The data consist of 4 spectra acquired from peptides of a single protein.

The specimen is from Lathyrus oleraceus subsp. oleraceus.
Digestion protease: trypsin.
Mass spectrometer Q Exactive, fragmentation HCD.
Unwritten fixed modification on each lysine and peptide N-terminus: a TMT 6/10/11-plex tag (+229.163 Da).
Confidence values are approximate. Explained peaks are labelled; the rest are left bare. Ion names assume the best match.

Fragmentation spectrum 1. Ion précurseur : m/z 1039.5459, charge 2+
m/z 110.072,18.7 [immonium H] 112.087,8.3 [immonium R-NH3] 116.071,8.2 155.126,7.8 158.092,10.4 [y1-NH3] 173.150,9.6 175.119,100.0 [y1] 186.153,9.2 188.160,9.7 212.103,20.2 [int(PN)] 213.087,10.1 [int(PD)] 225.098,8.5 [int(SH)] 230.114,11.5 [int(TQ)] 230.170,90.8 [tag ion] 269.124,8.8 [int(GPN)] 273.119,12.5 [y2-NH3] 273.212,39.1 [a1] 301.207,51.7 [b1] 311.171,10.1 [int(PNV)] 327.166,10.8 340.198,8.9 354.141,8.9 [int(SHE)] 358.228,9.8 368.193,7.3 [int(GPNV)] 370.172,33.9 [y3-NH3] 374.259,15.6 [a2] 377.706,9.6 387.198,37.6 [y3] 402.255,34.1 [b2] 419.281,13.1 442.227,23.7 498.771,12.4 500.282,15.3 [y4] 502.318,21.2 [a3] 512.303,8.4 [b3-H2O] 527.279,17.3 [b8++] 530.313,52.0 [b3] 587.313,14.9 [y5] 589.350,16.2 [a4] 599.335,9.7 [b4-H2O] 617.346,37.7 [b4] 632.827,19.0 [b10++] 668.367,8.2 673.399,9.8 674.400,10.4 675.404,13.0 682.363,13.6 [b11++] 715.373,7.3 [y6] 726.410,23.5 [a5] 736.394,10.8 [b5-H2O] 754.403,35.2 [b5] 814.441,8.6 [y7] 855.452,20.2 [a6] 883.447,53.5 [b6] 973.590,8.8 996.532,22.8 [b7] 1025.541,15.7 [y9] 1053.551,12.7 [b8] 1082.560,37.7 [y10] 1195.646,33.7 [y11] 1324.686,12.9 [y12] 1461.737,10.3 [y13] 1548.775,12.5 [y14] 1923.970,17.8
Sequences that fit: {"ATQSHELGPNVQSLPDR": 0.99}

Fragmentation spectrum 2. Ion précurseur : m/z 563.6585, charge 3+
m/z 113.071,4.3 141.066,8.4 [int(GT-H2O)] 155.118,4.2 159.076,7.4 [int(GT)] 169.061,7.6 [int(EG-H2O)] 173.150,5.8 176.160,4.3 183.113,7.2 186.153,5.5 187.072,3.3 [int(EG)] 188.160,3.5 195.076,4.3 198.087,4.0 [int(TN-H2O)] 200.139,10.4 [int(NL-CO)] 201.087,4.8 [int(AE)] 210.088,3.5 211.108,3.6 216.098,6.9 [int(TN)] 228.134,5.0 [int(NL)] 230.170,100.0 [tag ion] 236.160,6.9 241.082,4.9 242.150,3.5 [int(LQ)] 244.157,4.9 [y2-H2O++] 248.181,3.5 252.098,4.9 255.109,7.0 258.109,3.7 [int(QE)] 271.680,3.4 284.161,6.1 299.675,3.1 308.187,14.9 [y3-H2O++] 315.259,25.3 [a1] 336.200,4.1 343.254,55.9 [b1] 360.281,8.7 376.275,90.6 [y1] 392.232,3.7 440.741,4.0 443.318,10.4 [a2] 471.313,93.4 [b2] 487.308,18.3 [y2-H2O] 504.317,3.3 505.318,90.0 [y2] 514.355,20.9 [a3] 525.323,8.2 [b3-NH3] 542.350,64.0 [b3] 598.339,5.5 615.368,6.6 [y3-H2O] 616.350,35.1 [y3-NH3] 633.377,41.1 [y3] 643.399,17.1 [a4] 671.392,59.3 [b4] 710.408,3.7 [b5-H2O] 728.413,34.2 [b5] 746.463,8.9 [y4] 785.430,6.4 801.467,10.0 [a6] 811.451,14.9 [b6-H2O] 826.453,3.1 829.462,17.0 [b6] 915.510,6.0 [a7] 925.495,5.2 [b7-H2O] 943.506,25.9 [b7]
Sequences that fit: {"IQAEGTNLQEK": 0.99}

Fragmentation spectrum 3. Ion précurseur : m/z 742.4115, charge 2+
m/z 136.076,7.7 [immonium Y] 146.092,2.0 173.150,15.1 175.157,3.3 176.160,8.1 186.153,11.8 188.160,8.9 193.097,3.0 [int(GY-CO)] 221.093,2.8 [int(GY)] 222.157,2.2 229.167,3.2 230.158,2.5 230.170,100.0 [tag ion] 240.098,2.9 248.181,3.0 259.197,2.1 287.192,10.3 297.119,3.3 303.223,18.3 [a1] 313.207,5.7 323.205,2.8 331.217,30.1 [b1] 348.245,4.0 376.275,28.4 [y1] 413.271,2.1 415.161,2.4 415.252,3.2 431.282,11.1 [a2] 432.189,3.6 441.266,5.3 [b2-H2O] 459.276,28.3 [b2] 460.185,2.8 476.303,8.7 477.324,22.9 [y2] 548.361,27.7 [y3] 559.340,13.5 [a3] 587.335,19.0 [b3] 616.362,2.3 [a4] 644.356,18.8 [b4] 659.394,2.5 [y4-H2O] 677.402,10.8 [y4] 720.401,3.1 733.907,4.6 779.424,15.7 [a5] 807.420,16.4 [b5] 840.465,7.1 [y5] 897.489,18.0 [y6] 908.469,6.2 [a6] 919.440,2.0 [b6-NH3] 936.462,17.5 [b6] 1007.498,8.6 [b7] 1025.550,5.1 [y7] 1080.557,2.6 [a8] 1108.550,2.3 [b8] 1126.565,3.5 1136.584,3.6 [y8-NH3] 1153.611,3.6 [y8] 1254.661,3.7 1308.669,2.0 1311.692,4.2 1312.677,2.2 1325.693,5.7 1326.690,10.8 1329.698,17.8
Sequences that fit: {"TQQGYEATK": 0.99}

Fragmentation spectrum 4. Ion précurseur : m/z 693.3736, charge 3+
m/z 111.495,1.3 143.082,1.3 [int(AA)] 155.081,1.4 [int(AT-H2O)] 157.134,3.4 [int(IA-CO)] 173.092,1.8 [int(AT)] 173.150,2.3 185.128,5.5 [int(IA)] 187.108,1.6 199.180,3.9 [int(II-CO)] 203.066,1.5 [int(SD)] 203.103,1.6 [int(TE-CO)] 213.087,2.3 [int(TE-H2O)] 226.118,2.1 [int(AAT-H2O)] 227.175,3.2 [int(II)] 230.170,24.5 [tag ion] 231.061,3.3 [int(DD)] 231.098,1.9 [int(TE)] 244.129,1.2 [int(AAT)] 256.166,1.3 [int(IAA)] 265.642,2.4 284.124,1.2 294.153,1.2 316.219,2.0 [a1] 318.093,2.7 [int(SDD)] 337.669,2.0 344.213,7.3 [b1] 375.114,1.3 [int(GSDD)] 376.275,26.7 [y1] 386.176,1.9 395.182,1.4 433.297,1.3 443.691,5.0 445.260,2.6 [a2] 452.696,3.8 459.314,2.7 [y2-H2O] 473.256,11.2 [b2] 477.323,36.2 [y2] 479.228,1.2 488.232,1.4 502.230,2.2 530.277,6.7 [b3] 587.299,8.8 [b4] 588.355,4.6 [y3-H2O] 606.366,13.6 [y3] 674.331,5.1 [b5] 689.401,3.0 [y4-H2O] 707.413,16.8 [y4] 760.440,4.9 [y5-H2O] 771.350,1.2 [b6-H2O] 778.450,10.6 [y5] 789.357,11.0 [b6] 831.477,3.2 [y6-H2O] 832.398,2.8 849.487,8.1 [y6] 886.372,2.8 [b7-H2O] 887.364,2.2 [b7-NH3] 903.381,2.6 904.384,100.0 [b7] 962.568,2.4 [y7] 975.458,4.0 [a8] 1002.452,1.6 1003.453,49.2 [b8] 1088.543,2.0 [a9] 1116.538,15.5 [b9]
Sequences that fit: {"NEGGSDDVIIAATETK": 0.99}

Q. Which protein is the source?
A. Seed biotin-containing protein SBP65 (KIW84_057599, A0A9D4X1H4, Pisum sativum).

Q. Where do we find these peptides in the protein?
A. ATQSHELGPNVQSLPDR (73-89), TQQGYEATK (328-336), IQAEGTNLQEK (517-527), NEGGSDDVIIAATETK (569-584).

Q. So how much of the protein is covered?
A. They account for 53 of the protein's 584 residues (9%).